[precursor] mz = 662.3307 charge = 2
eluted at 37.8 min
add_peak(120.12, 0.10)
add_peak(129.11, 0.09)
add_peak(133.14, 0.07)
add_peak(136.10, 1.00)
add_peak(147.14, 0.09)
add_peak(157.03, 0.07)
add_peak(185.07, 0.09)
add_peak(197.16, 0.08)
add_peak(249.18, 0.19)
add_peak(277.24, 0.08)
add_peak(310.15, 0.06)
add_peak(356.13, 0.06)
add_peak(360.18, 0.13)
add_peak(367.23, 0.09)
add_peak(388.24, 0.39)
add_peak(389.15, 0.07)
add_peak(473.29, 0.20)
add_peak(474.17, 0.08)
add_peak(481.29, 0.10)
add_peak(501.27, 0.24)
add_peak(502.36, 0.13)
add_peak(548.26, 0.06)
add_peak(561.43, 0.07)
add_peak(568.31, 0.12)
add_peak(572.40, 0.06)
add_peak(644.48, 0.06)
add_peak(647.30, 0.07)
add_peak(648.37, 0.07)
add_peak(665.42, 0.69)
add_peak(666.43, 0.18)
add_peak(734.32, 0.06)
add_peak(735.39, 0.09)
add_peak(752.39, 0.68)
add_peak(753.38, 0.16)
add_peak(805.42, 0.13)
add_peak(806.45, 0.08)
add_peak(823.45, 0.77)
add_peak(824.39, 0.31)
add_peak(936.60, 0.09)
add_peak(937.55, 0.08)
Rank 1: [Gln->pyro-Glu]-QLYIASPSNGYK 0.99
Chemical formula: C61H90N14O19
Calculated monoisotopic mass: 1322.6507 Da
Precursor error: -2.9 ppm
Intensity explained: 82%
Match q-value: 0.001
Source protein: MurNAc-LAA domain-containing protein (Ccel_2221, B8I4Q9)
Protein positions: 435-446
Organism: Ruminiclostridium cellulolyticum
Ion assignments:
add_peak(120.12, 0.10) "none"
add_peak(129.11, 0.09) "y(1)-H2O+"
add_peak(133.14, 0.07) "none"
add_peak(136.10, 1.00) "imm(Y)"
add_peak(147.14, 0.09) "y(1)+"
add_peak(157.03, 0.07) "none"
add_peak(185.07, 0.09) "none"
add_peak(197.16, 0.08) "a(2)+"
add_peak(249.18, 0.19) "none"
add_peak(277.24, 0.08) "none"
add_peak(310.15, 0.06) "y(2)+"
add_peak(356.13, 0.06) "none"
add_peak(360.18, 0.13) "a(3)+"
add_peak(367.23, 0.09) "y(3)+"
add_peak(388.24, 0.39) "b(3)+"
add_peak(389.15, 0.07) "b(3)+ M+1"
add_peak(473.29, 0.20) "a(4)+"
add_peak(474.17, 0.08) "none"
add_peak(481.29, 0.10) "y(4)+"
add_peak(501.27, 0.24) "b(4)+"
add_peak(502.36, 0.13) "none"
add_peak(548.26, 0.06) "none"
add_peak(561.43, 0.07) "none"
add_peak(568.31, 0.12) "y(5)+"
add_peak(572.40, 0.06) "b(5)+"
add_peak(644.48, 0.06) "none"
add_peak(647.30, 0.07) "y(6)-H2O+"
add_peak(648.37, 0.07) "none"
add_peak(665.42, 0.69) "y(6)+"
add_peak(666.43, 0.18) "y(6)+ M+1"
add_peak(734.32, 0.06) "y(7)-H2O+"
add_peak(735.39, 0.09) "y(7)-NH3+"
add_peak(752.39, 0.68) "y(7)+"
add_peak(753.38, 0.16) "y(7)+ M+1"
add_peak(805.42, 0.13) "y(8)-H2O+"
add_peak(806.45, 0.08) "none"
add_peak(823.45, 0.77) "y(8)+"
add_peak(824.39, 0.31) "y(8)+ M+1"
add_peak(936.60, 0.09) "y(9)+"
add_peak(937.55, 0.08) "none"

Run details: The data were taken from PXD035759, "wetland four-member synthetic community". Sample conditions: organism: Ruminiclostridium cellulolyticum + Desulfovibrio vulgaris + Methanospirillum hungatei + Methanosaeta concilii; strain: H10 + Hildenborough + JF-1 + GP6; material: cells (quad-culture cell pellet); medium: modified VM medium with 10 g/L cellulose. Protease: trypsin. How were the spectra acquired? On LTQ Orbitrap Elite, using HCD. The fragment scans are low resolution (about ±0.5 m/z).